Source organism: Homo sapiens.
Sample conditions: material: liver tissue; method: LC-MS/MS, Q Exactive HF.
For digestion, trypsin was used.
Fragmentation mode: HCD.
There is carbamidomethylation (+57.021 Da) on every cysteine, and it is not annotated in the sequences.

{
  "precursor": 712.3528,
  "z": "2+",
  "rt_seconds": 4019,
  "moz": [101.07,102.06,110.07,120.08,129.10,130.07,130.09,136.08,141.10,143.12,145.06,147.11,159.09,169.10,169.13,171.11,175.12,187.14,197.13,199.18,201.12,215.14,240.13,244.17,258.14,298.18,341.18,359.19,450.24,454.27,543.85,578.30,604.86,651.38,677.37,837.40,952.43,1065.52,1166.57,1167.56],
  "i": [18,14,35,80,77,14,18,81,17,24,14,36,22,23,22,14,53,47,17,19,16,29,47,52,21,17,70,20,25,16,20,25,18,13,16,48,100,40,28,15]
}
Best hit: (carb)-TLTIDCVQFQR (very high)
PTMs: carbamylation on the N-terminus; Monoisotopic mass: 1422.6925 Da; Intensity explained: 56%; From protein: Carnitine O-palmitoyltransferase 2, mitochondrial (CPT2, P23786); Location: 440-450; Organism: Homo sapiens; Residues whose order the peaks leave open: F9-Q10
Identified fragments:
175.12,y1 +R
450.24,y3 +FQ
578.30,y4 +Q
677.37,y5 +V
837.40,y6 +C
952.43,y7 +D
1065.52,y8 +I
1166.57,y9 +T
145.06,b1 +(carb)-T
258.14,b2 +L
359.19,b3 +T
240.13,b2-H2O
341.18,b3-H2O
454.27,b4-H2O
187.14,internal LT-CO
197.13,internal LT-H2O
215.14,internal LT
101.07,immonium Q
120.08,immonium F